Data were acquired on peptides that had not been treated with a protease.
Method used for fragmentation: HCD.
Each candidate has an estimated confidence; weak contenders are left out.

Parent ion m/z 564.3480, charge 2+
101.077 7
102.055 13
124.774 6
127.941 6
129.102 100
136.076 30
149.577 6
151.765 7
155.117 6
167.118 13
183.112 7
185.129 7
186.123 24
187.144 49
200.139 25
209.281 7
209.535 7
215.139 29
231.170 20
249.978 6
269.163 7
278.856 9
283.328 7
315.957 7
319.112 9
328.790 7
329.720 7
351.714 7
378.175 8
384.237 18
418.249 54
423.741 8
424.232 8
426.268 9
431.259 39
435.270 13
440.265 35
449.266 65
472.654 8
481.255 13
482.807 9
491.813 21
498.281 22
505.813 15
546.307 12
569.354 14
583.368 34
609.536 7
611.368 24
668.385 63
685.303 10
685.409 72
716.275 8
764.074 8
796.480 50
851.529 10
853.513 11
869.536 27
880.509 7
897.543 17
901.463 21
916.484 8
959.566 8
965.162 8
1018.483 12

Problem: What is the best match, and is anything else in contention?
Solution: NIRNIGKTLV - confident, 99%

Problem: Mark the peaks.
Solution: 200.139 a2+; 231.170 y2+; 384.237 b3+; 440.265 b8-H2O++; 449.266 b8++; 481.255 b4-NH3+; 498.281 b4+; 505.813 b9++; 583.368 a5+; 611.368 b5+; 668.385 b6+; 796.480 b7+; 869.536 a8+; 880.509 b8-NH3+; 897.543 b8+

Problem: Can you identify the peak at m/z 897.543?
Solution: The ion b8+ accounts for m/z 897.543: the first 8 residues (NIRNIGKT), charge 1+.

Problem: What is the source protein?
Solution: Small ribosomal subunit protein eS1 (RPS3A, P61247), residues 40 to 49.